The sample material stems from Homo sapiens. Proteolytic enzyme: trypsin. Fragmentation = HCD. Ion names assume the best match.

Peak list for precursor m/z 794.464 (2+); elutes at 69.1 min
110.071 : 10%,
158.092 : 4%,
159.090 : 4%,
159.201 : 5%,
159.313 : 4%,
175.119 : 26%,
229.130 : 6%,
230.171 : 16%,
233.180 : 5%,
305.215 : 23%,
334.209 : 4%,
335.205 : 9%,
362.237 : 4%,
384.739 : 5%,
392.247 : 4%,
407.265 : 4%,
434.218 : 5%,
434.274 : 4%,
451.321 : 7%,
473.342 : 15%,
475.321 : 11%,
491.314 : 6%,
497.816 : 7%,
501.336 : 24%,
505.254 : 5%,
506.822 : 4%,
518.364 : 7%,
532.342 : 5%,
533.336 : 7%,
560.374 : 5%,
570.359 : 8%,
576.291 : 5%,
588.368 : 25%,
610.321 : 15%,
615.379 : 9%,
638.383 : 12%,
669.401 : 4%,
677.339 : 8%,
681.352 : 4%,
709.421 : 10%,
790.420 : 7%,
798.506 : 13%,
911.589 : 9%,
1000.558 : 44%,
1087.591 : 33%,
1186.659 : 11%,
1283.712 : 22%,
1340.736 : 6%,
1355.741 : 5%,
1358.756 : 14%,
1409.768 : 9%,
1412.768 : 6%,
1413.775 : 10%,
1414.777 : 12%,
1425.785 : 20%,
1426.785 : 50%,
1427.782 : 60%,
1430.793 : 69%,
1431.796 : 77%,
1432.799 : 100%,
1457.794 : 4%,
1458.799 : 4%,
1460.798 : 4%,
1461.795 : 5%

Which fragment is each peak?
y1 +R = 175.12 | y4 +GMA = 434.22 | y5 +A = 505.25 | y6 +A = 576.29 | y7 +T = 677.34 | y8 +L = 790.42 | y10 +PL = 1000.56 | y11 +S = 1087.59 | y12 +V = 1186.66 | b2 +[TMTpro]-PV = 501.34 | b3 +S = 588.37 | b5 +PL = 798.51 | b6 +L = 911.59 | y1-NH3 = 158.09 | y2-NH3 = 229.13 | b3-H2O = 570.36 | a2 = 473.34 | a3 = 560.37 | cleaved tag = 305.22

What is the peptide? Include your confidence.
[TMTpro]-PVSPLLTAAGMAR (near certain, 99%)